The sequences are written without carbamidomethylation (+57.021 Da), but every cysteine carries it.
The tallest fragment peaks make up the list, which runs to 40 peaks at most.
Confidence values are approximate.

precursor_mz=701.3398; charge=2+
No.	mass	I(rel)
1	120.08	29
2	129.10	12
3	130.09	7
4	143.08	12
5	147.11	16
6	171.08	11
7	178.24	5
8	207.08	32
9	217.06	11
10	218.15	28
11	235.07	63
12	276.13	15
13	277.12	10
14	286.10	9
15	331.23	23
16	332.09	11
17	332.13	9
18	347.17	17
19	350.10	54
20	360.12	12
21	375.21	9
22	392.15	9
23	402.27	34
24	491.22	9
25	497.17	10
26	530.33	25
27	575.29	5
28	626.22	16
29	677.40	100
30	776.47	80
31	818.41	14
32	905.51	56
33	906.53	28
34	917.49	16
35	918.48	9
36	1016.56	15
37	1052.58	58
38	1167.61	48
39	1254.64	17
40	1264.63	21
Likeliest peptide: M(ox)SDFEVFQALAK (prob. 0.99)
Elemental formula: C63H96N14O20S
Precursor mass error: +0.3 ppm
Share of listed intensity explained: 85%
Cleavages seen: 11 of 11
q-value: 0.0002
Marked peaks:
- imm. F, 120.08
- y(1)-H2O, 129.10
- y(1)-NH3, 130.09
- y(1), 147.11
- b(2)-CH4SO, 171.08
- a(2), 207.08
- b(2)-H2O, 217.06
- y(2), 218.15
- b(2), 235.07
- int. FQ, 276.13
- int. FE, 277.12
- b(3)-CH4SO, 286.10
- y(3), 331.23
- b(3)-H2O, 332.09
- int. FQA, 347.17
- b(3), 350.10
- int. VFQ, 375.21
- int. DFE, 392.15
- y(4), 402.27
- int. DFEV, 491.22
- b(4), 497.17
- y(5), 530.33
- b(5), 626.22
- y(6), 677.40
- y(7), 776.47
- y(8), 905.51
- y(9), 1052.58
- y(10), 1167.61
- y(11), 1254.64

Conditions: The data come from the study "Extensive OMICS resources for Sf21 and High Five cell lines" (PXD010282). The study covers Spodoptera frugiperda and Trichoplusia ni. The sample: strain: High Five; material: cells; extract: tryptic peptides, high pH reversed-phase prefractionated; method: MaxQuant Andromeda peak list, HCD FTMS. Protease used: trypsin. Fragment peaks have been charge-reduced to 1+ wherever their charge could be determined.